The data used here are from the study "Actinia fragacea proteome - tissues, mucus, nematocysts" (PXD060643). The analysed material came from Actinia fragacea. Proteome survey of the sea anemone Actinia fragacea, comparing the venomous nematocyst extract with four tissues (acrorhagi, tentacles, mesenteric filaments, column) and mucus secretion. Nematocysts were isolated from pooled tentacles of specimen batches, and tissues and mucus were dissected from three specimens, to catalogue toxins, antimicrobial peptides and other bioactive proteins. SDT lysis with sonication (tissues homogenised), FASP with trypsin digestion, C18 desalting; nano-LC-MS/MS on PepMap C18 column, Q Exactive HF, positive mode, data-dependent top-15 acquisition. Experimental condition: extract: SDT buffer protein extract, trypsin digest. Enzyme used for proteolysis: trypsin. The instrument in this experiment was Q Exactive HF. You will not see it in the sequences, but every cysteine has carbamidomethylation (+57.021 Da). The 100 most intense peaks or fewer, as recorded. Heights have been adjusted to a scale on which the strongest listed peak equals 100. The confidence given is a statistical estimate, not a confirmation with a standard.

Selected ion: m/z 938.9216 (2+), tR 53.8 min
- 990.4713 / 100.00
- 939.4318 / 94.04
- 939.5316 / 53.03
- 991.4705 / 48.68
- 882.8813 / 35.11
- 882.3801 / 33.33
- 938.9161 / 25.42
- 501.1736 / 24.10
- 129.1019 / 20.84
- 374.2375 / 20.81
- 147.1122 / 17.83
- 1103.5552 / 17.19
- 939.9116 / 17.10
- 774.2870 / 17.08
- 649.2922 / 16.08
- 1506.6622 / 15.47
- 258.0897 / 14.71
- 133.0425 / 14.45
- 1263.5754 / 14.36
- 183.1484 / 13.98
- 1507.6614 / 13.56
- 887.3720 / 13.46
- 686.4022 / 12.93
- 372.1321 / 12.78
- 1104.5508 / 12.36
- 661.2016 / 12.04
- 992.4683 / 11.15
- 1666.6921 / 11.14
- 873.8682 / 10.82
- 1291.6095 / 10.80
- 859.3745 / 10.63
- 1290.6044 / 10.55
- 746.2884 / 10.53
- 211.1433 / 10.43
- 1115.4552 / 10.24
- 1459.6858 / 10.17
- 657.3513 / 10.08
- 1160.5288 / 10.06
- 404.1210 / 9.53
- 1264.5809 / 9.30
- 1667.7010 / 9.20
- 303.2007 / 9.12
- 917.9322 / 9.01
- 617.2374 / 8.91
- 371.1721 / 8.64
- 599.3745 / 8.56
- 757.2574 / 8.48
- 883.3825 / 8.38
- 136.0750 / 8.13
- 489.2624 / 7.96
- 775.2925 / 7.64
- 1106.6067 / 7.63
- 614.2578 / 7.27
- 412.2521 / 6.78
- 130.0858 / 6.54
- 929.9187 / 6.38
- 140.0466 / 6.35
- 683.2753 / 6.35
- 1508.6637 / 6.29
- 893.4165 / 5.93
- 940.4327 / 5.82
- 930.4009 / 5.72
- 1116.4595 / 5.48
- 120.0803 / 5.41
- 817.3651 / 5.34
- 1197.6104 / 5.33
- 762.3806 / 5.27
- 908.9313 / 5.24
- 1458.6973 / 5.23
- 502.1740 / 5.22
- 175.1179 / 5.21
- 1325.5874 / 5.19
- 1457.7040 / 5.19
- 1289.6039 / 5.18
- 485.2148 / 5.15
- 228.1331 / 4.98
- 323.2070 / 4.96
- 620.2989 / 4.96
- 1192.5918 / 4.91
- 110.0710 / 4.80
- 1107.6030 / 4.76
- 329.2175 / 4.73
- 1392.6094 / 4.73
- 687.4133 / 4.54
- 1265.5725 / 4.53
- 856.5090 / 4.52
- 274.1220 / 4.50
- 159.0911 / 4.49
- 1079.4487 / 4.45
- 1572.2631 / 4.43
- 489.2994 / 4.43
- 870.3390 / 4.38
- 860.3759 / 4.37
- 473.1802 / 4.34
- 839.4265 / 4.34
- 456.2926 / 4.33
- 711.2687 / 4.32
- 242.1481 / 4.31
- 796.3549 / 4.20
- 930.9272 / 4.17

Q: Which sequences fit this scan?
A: IPCNECLPMLCDAGVK (0.99)

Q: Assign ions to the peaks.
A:
* 990.4713 = y9
* 991.4705 = y9 M+1
* 882.8813 = y15++ M+1
* 882.3801 = y15++
* 938.9161 = p++
* 501.1736 = int PCNE
* 129.1019 = y1-H2O
* 374.2375 = y4
* 147.1122 = y1
* 1103.5552 = y10
* 774.2870 = b6
* 649.2922 = y6
* 1506.6622 = y13
* 258.0897 = int PC
* 133.0425 = C(cam) immonium
* 1263.5754 = y11
* 183.1484 = a2
* 1507.6614 = y13 M+1
* 887.3720 = b7
* 372.1321 = int PCN
* 1104.5508 = y10 M+1
* 661.2016 = int PCNEC
* 992.4683 = y9 M+2
* 1666.6921 = y14
* 873.8682 = y15-NH3++
* 859.3745 = a7
* 746.2884 = a6
* 211.1433 = b2
* 1115.4552 = b9
* 404.1210 = int CNE
* 1264.5809 = y11 M+1
* 1667.7010 = y14 M+1
* 303.2007 = y3
* 617.2374 = int PMLCD
* 371.1721 = b3
* 757.2574 = b6-NH3
* 883.3825 = y15++ M+2
* 489.2624 = y5
* 775.2925 = b6 M+1
* 614.2578 = b5
* 130.0858 = y1-NH3
* 929.9187 = p-H2O++
* 1508.6637 = y13 M+2
* 893.4165 = y8
* 930.4009 = p-NH3++
* 1116.4595 = b9 M+1
* 762.3806 = y7
* 502.1740 = int PCNE M+1
* 485.2148 = b4
* 228.1331 = int AGV
* 1392.6094 = y12
* 274.1220 = int CL
* 870.3390 = b7-NH3
* 860.3759 = a7 M+1

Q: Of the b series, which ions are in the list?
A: b2, b3, b4, b5, b6, b7 and b9.

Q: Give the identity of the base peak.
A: The peak at m/z 990.4713 comes from y9, that is, the last 9 residues (PMLCDAGVK), charge 1+.

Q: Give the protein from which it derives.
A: dCMP deaminase (LOC116299602, A0A6P8IDC1, Actinia tenebrosa), residues 307 to 322; the same sequence is also encoded elsewhere (other genes: 1).